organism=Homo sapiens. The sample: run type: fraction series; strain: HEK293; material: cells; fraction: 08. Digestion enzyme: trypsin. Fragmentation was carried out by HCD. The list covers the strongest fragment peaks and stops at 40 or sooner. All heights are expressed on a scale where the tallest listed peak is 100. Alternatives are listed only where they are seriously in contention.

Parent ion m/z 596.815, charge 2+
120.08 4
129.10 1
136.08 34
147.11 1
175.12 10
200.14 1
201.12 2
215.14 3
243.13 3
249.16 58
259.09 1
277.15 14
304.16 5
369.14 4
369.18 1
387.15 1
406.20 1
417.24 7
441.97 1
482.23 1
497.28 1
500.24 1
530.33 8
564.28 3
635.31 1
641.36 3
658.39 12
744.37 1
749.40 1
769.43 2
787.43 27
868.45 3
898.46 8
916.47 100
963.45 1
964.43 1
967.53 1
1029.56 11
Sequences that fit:
#1 YIEEQLLQ[Deamidated]R (0.99)
Modifications: deamidation on Q8
Elemental formula: C53H85N13O18
Monoisotopic mass: 1191.6136 Da
Bonds covered: 8 of 8
Protein match: ADP-ribosylation factor-like protein 2-binding protein (ARL2BP, Q9Y2Y0)
Species: Homo sapiens
Observed mass: 1191.615 Da
Residues whose order the peaks leave open: none
Matched peaks:
- 136.08: imm. Y
- 175.12: y1
- 215.14: int. IE-CO
- 243.13: int. IE
- 249.16: a2
- 259.09: int. EE
- 277.15: b2
- 304.16: y2
- 369.14: int. EEQ-H2O
- 387.15: int. EEQ
- 406.20: b3
- 417.24: y3
- 530.33: y4
- 641.36: y5-NH3
- 658.39: y5
- 769.43: y6-H2O
- 787.43: y6
- 898.46: y7-H2O
- 916.47: y7
- 1029.56: y8